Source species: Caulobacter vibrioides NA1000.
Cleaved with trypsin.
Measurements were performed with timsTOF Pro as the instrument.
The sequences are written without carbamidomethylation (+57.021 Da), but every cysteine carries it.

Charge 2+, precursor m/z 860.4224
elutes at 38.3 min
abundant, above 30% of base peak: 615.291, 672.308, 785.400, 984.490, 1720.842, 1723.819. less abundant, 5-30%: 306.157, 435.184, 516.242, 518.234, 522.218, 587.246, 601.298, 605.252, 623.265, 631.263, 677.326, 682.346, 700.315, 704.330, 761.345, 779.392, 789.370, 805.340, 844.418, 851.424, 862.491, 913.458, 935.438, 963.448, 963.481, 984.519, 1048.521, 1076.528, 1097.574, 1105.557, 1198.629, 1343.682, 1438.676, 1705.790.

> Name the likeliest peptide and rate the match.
{"YVDGSTLAQLGPPDMR": "99%"}

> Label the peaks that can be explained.
306.157: y2, 518.234: y4, 615.291: y5, 672.308: y6, 785.400: y7, 913.458: y8, 984.490: y9, 1097.574: y10, 1198.629: y11, 435.184: b4, 522.218: b5, 623.265: b6, 935.438: b9, 1048.521: b10, 1105.557: b11, 605.252: b6-H2O, 789.370: b8-H2O, 851.424: p-H2O++